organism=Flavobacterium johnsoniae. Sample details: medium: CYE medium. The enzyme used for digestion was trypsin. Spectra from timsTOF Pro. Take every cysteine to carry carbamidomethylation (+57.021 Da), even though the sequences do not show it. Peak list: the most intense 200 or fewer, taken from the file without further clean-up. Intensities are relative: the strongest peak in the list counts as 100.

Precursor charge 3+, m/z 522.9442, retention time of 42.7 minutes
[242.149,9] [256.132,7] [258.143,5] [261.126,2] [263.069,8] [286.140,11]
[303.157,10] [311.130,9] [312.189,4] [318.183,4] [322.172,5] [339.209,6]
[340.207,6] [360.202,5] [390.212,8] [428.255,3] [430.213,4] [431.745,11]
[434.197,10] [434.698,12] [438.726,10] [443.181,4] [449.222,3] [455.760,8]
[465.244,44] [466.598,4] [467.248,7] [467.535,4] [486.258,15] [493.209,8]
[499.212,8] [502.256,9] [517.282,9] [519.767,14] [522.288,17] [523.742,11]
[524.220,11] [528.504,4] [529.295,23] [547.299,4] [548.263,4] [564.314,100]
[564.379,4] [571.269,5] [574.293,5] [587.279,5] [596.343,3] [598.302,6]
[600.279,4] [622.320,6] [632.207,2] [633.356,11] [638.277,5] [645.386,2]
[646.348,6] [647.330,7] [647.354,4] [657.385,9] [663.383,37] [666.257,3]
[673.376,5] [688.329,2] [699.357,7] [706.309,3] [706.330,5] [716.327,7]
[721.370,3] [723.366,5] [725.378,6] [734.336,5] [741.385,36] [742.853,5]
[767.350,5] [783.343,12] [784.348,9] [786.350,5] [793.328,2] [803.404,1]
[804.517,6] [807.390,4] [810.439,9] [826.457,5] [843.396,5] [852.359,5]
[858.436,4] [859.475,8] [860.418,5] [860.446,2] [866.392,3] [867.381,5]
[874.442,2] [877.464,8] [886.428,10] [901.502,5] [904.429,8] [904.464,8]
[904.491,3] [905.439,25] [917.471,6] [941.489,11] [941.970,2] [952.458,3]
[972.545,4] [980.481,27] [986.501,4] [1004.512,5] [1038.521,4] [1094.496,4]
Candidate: AVKETPDYVVFNGK
Reliability: high, 99%
Mods: none | Mass error: +1.2 ppm | Source protein: Copper-containing nitrite reductase (SAMN05444388_105164, A0A1M5NZE9) | Residues: 218-231 | Taxon: Flavobacterium johnsoniae | Measured neutral mass: 1565.811 Da
Explained peaks: 564.31 [y(5)], 465.24 [y(4)], 663.38 [y(6)], 741.39 [b(7)], 529.30 [b(5)], 519.77 [y(9) 2+], 941.49 [y(8)], 886.43 [b(8)-H2O], 502.26 [b(9) 2+], 904.43 [b(8)], 646.35 [y(6)-NH3], 723.37 [b(7)-H2O], 826.46 [y(7)], 1038.52 [y(9)], 443.18 [internal ETPD], 318.18 [y(3)], 647.35 [y(6)-NH3 isotope], 986.50 [b(9)-NH3], 428.26 [b(4)]